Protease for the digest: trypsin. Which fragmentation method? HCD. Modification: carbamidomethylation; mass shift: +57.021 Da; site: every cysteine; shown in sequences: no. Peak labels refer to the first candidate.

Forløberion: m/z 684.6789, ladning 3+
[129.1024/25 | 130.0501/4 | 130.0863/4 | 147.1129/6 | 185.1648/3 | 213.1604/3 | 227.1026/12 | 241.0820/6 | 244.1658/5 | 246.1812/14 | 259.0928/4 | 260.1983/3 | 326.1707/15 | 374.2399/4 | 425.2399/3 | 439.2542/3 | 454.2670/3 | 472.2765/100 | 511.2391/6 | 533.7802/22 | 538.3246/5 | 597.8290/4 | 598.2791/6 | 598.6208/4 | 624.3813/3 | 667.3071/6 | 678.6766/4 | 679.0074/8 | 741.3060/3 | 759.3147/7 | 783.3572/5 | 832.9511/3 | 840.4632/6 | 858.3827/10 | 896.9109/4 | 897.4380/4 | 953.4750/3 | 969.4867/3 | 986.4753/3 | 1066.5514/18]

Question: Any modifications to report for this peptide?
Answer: Yes, the peptide bears acetylation on the N-terminus.

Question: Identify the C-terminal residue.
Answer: Lysine [K].

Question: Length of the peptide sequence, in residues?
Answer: The peptide is 17 residues long.

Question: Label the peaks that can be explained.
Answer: 129.10 is y1-H2O; 533.78 is y9 2+; 1066.55 is y9; 227.10 is int. PE; 858.38 is b7; 679.01 is prec-NH3 3+; 759.31 is b6; 241.08 is b2-H2O; 840.46 is y7; 147.11 is y1; 598.28 is b10-NH3 2+; 244.17 is y4 2+; 783.36 is b13 2+; 374.24 is y3; 678.68 is prec-H2O 3+; 130.05 is b1; 259.09 is b2; 597.83 is y10 2+; 130.09 is y1-NH3; 832.95 is y14 2+; 454.27 is int. EVKP; 260.20 is y2; 986.48 is b8; 624.38 is y5; 741.31 is b6-H2O

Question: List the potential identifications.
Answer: (+42.01)-SEENKEVKPESEHINLK
Probability correct: 0.99

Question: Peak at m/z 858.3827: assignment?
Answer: You are looking at b7 at m/z 858.3827, which corresponds to the first 7 residues (SEENKEV), charge 1+.

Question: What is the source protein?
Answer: Small ubiquitin-related modifier (SUMO1, A0A2B4SMD9), residues 2 to 18.

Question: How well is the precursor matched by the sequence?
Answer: The calculated value is m/z 684.6796, and the resulting error is -1.1 ppm.